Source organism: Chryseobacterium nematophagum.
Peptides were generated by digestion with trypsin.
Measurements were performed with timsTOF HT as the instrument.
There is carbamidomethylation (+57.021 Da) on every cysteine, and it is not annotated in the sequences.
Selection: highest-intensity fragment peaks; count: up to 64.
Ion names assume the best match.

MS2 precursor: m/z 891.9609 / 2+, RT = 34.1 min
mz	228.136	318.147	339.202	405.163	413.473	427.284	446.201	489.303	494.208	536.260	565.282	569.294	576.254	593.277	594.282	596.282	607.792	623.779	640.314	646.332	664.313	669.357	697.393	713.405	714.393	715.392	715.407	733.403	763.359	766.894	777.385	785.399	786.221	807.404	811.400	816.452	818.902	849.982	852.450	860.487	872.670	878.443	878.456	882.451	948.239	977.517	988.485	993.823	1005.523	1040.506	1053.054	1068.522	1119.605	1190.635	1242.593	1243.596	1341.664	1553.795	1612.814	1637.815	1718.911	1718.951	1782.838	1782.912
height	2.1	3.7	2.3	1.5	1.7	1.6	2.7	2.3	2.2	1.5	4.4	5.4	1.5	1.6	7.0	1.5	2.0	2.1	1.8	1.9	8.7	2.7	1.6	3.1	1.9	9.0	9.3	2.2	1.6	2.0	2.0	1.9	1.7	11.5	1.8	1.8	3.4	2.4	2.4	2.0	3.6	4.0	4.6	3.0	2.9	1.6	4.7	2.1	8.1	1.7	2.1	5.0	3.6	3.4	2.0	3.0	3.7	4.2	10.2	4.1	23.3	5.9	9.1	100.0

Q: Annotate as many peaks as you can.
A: 489.303 [y4], 715.392 [y6 +PE], 878.456 [y7 +Y], 1119.605 [y9 +IQ], 1190.635 [y10 +A], 669.357 [y11 2+ +F], 733.403 [y12 2+ +Q], 1612.814 [y13 +M[+15.9949]], 318.147 [b3 +AVM[+15.9949]], 446.201 [b4 +Q], 593.277 [b5 +F], 664.313 [b6 +A], 777.385 [b7 +I], 1068.522 [b9 +QY], 818.902 [b14 2+], 697.393 [y6-H2O], 576.254 [b5-NH3], 565.282 [a5], 1782.912 [parent], 494.208 [M[+15.9949]QFA internal], 569.294 [PEKVD internal]

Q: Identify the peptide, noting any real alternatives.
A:
#1 AVM[+15.9949]QFAIQYPEKVDK, firm

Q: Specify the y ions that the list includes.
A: y4, y6, y7, y9, y10, y11, y12 and y13.